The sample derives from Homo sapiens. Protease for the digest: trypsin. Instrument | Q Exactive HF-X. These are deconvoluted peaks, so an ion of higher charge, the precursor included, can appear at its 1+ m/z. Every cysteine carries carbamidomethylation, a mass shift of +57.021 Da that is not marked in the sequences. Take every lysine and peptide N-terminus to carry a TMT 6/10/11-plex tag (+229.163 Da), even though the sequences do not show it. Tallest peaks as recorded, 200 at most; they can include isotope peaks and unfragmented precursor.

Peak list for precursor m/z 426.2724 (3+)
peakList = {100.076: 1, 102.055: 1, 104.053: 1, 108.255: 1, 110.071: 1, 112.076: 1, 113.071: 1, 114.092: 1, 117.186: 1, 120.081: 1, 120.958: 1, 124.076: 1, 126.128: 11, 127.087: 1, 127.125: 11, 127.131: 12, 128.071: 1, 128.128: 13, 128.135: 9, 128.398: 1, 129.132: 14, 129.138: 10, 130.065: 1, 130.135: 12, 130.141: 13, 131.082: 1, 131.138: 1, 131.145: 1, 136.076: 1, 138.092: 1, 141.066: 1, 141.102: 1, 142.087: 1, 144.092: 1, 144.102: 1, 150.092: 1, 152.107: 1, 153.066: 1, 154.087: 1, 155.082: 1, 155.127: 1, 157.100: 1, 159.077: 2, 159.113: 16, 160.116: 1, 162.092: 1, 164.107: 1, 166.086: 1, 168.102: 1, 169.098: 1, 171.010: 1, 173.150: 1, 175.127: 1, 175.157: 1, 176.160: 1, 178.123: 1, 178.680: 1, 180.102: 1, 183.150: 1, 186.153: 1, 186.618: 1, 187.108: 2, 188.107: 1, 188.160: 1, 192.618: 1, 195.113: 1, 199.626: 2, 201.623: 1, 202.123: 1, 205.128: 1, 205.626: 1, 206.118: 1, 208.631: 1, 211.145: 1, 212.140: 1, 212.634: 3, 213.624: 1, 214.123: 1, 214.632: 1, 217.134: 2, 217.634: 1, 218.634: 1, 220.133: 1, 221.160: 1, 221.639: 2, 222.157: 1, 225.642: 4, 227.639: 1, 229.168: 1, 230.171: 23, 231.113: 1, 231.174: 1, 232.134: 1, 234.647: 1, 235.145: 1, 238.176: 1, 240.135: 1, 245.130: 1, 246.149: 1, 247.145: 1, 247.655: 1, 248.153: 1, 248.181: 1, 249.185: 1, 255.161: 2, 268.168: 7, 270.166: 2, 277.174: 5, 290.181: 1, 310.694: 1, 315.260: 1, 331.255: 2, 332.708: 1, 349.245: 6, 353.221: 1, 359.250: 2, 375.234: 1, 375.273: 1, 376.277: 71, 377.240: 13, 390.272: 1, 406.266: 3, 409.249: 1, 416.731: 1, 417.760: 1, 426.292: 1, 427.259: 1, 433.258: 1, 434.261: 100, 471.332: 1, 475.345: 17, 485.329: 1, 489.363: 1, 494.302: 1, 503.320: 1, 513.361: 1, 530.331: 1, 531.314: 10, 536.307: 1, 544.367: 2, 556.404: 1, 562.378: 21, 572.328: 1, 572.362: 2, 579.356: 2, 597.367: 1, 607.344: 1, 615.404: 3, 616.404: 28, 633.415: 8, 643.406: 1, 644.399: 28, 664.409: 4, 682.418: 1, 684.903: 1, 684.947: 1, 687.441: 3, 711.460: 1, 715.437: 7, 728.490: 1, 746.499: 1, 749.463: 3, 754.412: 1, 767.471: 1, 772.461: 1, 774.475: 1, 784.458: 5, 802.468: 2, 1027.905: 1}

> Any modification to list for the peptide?
No, none.

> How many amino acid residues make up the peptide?
Peptide length = 8 residues.

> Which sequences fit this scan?
FGPLASVK
Conf.: 99%

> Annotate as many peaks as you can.
b2 at 434.261 | y1 at 376.277 | a4 at 616.404 | b4 at 644.399 | whole tag at 230.171 | y3 at 562.378 | y2 at 475.345 | SV-CO internal at 159.113 | reporter at 129.132 | reporter at 128.128 | b1 at 377.240 | reporter at 130.141 | reporter at 127.131 | reporter at 130.135 | reporter at 126.128 | reporter at 127.125 | reporter at 129.138 | b3 at 531.314 | reporter at 128.135 | y4 at 633.415 | b5 at 715.437 | GPL internal at 268.168 | a1 at 349.245 | b6-H2O at 784.458 | a5 at 687.441 | y4-H2O at 615.404 | a2 at 406.266 | y1-NH3 at 359.250 | y3-H2O at 544.367 | AS internal at 159.077 | b6 at 802.468 | SV internal at 187.108 | imm F at 120.081 | AS-CO internal at 131.082 | whole tag isotope at 231.174 | SV-CO internal isotope at 160.116 | AS-H2O internal at 141.066 | reporter at 131.138 | SV-H2O internal at 169.098 | y5 at 746.499 | y5-H2O at 728.490 | y2^2 at 238.176 | a3 at 503.320 | a6 at 774.475 | PL internal at 211.145 | PL-CO internal at 183.150 | GP internal at 155.082 | reporter at 131.145 | GP-CO internal at 127.087

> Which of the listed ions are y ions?
y1, y2, y3, y4 and y5.

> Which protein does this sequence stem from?
U2 snRNP-associated SURP motif-containing protein (U2SURP, O15042), residues 297 to 304.

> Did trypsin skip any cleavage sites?
It has none.